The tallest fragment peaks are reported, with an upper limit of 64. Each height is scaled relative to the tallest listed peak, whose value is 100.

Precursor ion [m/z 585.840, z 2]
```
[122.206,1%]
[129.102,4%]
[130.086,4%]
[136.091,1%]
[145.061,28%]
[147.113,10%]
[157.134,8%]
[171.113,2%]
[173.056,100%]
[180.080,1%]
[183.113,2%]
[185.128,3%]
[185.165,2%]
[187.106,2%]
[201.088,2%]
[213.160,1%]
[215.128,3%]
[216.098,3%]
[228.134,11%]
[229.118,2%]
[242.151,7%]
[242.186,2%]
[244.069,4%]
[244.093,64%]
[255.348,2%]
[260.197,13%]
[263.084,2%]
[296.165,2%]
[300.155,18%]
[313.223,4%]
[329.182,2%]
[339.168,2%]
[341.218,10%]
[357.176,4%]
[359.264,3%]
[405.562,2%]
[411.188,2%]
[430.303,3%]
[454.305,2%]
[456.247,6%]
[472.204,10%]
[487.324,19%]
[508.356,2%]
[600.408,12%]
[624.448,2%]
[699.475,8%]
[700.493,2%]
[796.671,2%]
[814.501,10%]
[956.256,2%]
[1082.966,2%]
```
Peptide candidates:
  (carb)-EALDVLGAVLK	probable, 90%
Chemical formula: C52H91N13O17 | Intensity explained: 88% | Backbone bonds with an ion: 10 of 10 | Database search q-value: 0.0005 | From protein: Small ribosomal subunit protein mS27 (MRPS27, Q92552)
Peak labels: y1-H2O 129.102, y1-NH3 130.086, a1 145.061, y1 147.113, internal AL-CO 157.134, internal LG 171.113, b1 173.056, internal AL 185.128, internal VL-CO 185.165, internal VL 213.160, a2 216.098, internal GAV 228.134, internal LD 229.118, internal LGA 242.151, y2-H2O 242.186, b2 244.093, y2 260.197, internal ALD 300.155, a3 329.182, b3-H2O 339.168, internal VLGA 341.218, b3 357.176, y3 359.264, y4 430.303, b4 472.204, y5 487.324, y6 600.408, y7 699.475, y8 814.501

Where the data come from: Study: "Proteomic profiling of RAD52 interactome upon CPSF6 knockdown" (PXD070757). The material is from Homo sapiens. The study maps proteins that co-purify with FLAG-tagged RAD52 in HEK293T cells and asks how the interactome changes when CPSF6 is depleted by shRNA. RAD52-FLAG pulldowns from CPSF6-knockdown and control-shRNA cells are compared, with an empty-vector FLAG pulldown as background control. Conditions of this sample: strain: HEK293T; material: cells; genotype: control shRNA; treatment: RAD52-FLAG bait; extract: anti-FLAG immunoprecipitation. Proteins were subjected to digestion with trypsin. Recorded with HCD fragmentation (instrument: Q Exactive).